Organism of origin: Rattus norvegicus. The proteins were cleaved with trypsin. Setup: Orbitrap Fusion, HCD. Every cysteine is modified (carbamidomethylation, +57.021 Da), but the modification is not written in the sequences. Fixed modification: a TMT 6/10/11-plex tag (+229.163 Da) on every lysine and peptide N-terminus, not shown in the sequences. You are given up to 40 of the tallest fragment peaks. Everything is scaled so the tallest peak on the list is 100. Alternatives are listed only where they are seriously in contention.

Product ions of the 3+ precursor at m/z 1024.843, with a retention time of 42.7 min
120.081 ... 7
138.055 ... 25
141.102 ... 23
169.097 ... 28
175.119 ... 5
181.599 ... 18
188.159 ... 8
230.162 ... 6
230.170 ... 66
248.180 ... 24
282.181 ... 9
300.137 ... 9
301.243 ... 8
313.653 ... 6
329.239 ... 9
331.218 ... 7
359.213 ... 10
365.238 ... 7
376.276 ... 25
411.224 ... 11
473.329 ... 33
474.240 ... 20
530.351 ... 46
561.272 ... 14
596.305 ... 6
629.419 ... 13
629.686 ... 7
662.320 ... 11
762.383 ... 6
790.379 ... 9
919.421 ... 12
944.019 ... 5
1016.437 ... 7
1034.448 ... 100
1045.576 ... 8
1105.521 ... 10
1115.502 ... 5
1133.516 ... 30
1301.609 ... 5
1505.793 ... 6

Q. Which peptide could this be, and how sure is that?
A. EDSTQEDVPAMPALENAGTEEVGPK (99%)

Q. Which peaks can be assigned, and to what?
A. 376.276 y1+, 473.329 y2+, 530.351 y3+, 629.419 y4+, 1045.576 y8+, 359.213 b1+, 474.240 b2+, 561.272 b3+, 662.320 b4+, 790.379 b5+, 919.421 b6+, 1034.448 b7+, 1133.516 b8+, 1301.609 b10+, 1016.437 b7-H2O+, 1115.502 b8-H2O+, 331.218 a1+, 762.383 a5+, 1105.521 a8+, 141.102 int PA-CO, 169.097 int PA, 282.181 int PAL, 300.137 int PAM, 411.224 int PALE, 596.305 int PALENA, 230.170 whole tag

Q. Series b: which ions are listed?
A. b1, b2, b3, b4, b5, b6, b7, b8 and b10.

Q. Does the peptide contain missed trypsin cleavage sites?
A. No site was missed.